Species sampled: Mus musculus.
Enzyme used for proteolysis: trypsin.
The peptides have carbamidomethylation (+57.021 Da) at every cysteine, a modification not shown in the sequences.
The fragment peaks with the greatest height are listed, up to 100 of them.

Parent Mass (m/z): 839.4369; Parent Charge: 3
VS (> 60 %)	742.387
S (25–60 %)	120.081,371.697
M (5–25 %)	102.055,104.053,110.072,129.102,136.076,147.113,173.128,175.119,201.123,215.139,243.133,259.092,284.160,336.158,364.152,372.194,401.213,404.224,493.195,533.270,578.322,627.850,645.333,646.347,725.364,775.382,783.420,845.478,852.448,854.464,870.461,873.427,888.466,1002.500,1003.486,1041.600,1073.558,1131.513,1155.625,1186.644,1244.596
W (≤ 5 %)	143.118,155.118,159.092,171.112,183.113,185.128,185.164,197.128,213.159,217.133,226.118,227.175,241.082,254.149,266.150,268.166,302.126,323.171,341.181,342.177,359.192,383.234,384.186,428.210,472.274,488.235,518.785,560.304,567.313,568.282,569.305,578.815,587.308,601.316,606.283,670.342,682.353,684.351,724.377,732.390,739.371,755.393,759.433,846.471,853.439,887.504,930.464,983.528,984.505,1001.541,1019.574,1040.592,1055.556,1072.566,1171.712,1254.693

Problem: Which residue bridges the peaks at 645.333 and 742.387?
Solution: The gap amounts to 97.054; the matching residue is proline (P) at residue mass 97.053.

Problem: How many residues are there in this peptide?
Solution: The peptide has 23 residues.

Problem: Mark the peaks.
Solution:
175.119,y1
401.213,y3
645.333,y5
323.171,y5++
742.387,y6
371.697,y6++
873.427,y7
1131.513,y9
1244.596,y10
201.123,b2
472.274,b5
775.382,b8
888.466,b9
1001.541,b10
384.186,y3-NH3
724.377,y6-H2O
725.364,y6-NH3
428.210,y7-H2O++
183.113,b2-H2O
284.160,b3-H2O
870.461,b9-H2O
1155.625,b12-H2O
1254.693,b13-H2O
173.128,a2
143.118,int(VA-CO)
171.112,int(VA)
185.128,int(LA)
185.164,int(VL-CO)
213.159,int(VL)
215.139,int(LE-CO)
227.175,int(IL)
241.082,int(EE-H2O)
243.133,int(LE)
259.092,int(EE)
359.192,int(STVA)
102.055,imm E
104.053,imm M
120.081,imm F

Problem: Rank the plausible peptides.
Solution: LSTVASTDILATVLEEMPPFPER - firm

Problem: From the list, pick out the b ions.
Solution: b2, b5, b8, b9 and b10.

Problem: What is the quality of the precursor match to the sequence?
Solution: The theoretical m/z is 839.4366, which gives an error of +0.3 ppm.

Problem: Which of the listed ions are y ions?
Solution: y1, y3, y5, y6, y7, y9 and y10.

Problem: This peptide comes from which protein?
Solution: AP-2 complex subunit alpha-2 (Ap2a2, P17427), residues 585 to 607.